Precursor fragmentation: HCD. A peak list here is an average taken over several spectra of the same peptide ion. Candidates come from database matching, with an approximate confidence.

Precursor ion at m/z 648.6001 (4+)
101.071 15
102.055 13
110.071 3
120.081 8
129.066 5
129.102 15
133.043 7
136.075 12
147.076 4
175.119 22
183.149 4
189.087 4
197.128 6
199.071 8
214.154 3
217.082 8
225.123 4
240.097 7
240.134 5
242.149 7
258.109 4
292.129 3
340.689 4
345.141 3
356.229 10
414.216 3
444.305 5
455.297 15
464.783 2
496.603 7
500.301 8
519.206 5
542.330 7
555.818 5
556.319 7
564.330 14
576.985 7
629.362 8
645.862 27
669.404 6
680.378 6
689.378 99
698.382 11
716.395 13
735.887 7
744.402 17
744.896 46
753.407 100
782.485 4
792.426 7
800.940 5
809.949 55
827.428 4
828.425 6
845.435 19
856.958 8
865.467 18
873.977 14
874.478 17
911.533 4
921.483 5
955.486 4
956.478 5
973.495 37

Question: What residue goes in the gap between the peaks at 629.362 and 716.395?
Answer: Observed 87.033, residue mass 87.032, matched to serine (S).

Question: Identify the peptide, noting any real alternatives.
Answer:
1. KQVVSSSEQLQSYQAEIIELRR (0.99)

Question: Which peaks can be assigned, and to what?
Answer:
* 101.071 = imm(Q)
* 102.055 = imm(E)
* 120.081 = b(2)-H2O^2+
* 136.075 = imm(Y)
* 175.119 = y(1)
* 189.087 = internal SE-CO
* 199.071 = internal SE-H2O
* 214.154 = internal QL-CO
* 217.082 = internal SE
* 240.097 = internal EQ-H2O
* 240.134 = b(2)-NH3
* 242.149 = internal QL
* 258.109 = internal EQ
* 292.129 = internal YQ
* 345.141 = internal SEQ
* 356.229 = b(3)
* 414.216 = b(8)-H2O^2+
* 444.305 = y(3)
* 455.297 = b(4)
* 464.783 = y(7)^2+
* 500.301 = y(8)^2+
* 542.330 = b(5)
* 555.818 = y(9)-NH3^2+
* 556.319 = y(4)-NH3
* 564.330 = y(9)^2+
* 629.362 = b(6)
* 645.862 = y(10)^2+
* 669.404 = y(5)-NH3
* 680.378 = y(11)-H2O^2+
* 689.378 = y(11)^2+
* 698.382 = b(7)-H2O
* 716.395 = b(7)
* 744.402 = y(12)-H2O^2+
* 744.896 = y(12)-NH3^2+
* 753.407 = y(12)^2+
* 782.485 = y(6)-NH3
* 800.940 = y(13)-H2O^2+
* 809.949 = y(13)^2+
* 827.428 = b(8)-H2O
* 845.435 = b(8)
* 865.467 = y(14)-NH3^2+
* 873.977 = y(14)^2+
* 874.478 = y(14)^2+ M+1
* 911.533 = y(7)-NH3
* 955.486 = b(9)-H2O
* 973.495 = b(9)

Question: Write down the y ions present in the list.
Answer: y1, y3, y7, y8, y9, y10, y11, y12, y13 and y14.

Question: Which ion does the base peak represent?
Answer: Ion: y(12)^2+. m/z: 753.407. Corresponds to the last 12 residues (QSYQAEIIELRR), charge 2+.

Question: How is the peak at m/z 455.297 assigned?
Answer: Peak m/z 455.297 -> b(4): the first 4 residues (KQVV), charge 1+.